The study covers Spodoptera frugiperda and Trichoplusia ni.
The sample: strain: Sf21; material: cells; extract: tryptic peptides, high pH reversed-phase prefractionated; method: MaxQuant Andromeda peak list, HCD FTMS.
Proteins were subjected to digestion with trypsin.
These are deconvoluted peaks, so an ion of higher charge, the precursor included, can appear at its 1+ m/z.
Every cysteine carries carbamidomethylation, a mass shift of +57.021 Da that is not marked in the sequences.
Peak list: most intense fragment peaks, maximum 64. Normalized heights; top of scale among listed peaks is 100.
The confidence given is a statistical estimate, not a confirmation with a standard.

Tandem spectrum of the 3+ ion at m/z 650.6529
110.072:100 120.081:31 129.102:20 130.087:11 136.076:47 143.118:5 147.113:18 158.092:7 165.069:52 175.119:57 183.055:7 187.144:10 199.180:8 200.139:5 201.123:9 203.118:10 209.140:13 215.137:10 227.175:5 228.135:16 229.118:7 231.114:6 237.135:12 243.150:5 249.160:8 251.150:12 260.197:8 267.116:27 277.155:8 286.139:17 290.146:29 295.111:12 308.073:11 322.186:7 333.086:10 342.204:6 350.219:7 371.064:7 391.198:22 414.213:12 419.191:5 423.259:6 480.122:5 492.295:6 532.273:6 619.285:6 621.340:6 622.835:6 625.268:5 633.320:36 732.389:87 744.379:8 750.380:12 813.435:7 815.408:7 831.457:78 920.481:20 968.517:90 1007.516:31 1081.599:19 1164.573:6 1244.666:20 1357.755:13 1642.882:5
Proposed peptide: M(+15.99)CGDLLYLHVVTLEDR - 99%
Mass error: -0.9 ppm | Intensity explained: 67% | Bond coverage: 13 of 15 | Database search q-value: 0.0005 | Neutral mass: 1948.937 Da
Marked peaks:
110.072 100 imm. H
120.081 31 ?
129.102 20 ?
130.087 11 ?
136.076 47 imm. Y
143.118 5 ?
147.113 18 ?
158.092 7 y1-NH3
165.069 52 ?
175.119 57 y1
183.055 7 ?
187.144 10 internal TL-CO
199.180 8 internal LL-CO
200.139 5 ?
201.123 9 internal VT
203.118 10 ?
209.140 13 internal HV-CO
215.137 10 internal TL
227.175 5 internal LL
228.135 16 ?
229.118 7 internal DL
231.114 6 ?
237.135 12 internal HV
243.150 5 ?
249.160 8 internal LY-CO
251.150 12 internal LH
260.197 8 ?
267.116 27 ?
277.155 8 internal LY
286.139 17 internal GDL
290.146 29 y2
295.111 12 ?
308.073 11 b2
322.186 7 ?
333.086 10 internal CGD
342.204 6 internal DLL
350.219 7 internal LHV
371.064 7 ?
391.198 22 ?
414.213 12 internal YLH
419.191 5 y3
423.259 6 ?
480.122 5 b4
492.295 6 ?
532.273 6 y4
619.285 6 ?
621.340 6 ?
622.835 6 y10++
625.268 5 ?
633.320 36 y5
732.389 87 y6
744.379 8 ?
750.380 12 ?
813.435 7 ?
815.408 7 ?
831.457 78 y7
920.481 20 ?
968.517 90 y8
1007.516 31 ?
1081.599 19 y9
1164.573 6 ?
1244.666 20 y10
1357.755 13 y11
1642.882 5 y14